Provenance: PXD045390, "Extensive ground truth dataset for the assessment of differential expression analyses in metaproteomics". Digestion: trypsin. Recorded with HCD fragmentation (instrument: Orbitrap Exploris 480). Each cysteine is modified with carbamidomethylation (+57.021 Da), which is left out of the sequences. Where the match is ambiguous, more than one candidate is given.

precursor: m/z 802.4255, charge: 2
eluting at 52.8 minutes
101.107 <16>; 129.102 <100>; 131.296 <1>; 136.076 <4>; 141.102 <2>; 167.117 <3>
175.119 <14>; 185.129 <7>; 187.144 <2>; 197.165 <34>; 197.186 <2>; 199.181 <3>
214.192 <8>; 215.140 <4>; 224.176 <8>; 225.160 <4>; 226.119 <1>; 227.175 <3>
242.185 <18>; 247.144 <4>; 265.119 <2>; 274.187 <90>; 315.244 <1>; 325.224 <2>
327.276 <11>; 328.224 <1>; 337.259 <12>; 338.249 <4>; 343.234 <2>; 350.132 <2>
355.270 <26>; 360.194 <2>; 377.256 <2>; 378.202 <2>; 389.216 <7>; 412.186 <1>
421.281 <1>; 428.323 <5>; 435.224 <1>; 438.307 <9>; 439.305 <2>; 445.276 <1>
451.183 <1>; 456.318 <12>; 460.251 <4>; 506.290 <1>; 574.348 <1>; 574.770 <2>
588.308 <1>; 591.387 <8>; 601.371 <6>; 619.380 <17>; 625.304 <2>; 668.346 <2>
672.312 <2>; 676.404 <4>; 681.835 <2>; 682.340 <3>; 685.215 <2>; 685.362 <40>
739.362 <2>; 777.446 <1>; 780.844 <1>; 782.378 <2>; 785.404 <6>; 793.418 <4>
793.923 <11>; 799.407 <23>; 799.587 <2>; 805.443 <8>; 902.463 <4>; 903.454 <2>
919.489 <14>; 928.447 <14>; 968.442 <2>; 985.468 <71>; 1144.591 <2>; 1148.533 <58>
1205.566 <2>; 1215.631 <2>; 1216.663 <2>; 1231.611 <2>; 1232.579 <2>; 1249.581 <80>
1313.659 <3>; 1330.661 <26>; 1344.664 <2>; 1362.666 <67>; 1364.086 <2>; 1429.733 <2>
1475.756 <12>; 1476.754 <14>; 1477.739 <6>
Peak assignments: 175.119 (y1+) | 274.187 (y2+) | 389.216 (y3+) | 460.251 (y4+) | 588.308 (y5+) | 685.362 (y6+) | 799.407 (y7+) | 928.447 (y8+) | 985.468 (y9+) | 1148.533 (y10+) | 574.770 (y10++) | 1249.581 (y11+) | 1362.666 (y12+) | 681.835 (y12++) | 1475.756 (y13+) | 242.185 (b2+) | 355.270 (b3+) | 456.318 (b4+) | 619.380 (b5+) | 676.404 (b6+) | 805.443 (b7+) | 919.489 (b8+) | 1144.591 (b10+) | 1215.631 (b11+) | 1330.661 (b12+) | 1429.733 (b13+) | 782.378 (y7-NH3+) | 968.442 (y9-NH3+) | 1344.664 (y12-H2O+) | 224.176 (b2-H2O+) | 225.160 (b2-NH3+) | 337.259 (b3-H2O+) | 438.307 (b4-H2O+) | 601.371 (b5-H2O+) | 902.463 (b8-NH3+) | 101.107 (a1+) | 214.192 (a2+) | 327.276 (a3+) | 428.323 (a4+) | 591.387 (a5+) | 777.446 (a7+) | 793.418 (p-H2O++) | 187.144 (IT-CO internal) | 199.181 (II-CO internal) | 215.140 (IT internal) | 226.119 (PQ internal) | 227.175 (II internal) | 265.119 (TY internal) | 328.224 (IIT internal) | 350.132 (YGE internal) | 360.194 (ITY-H2O internal) | 378.202 (ITY internal) | 435.224 (ITYG internal) | 451.183 (TYGE internal) | 136.076 (immonium Y) | 682.340 (y12++ 13C) | 1476.754 (y13+ 13C)
Peptide call: KIITYGENPQADVR, 0.99
Monoisotopic mass: 1602.8366 Da
Share of listed intensity explained: 78%
Bond coverage: 13 of 13
Order not fixed by the main ion series: none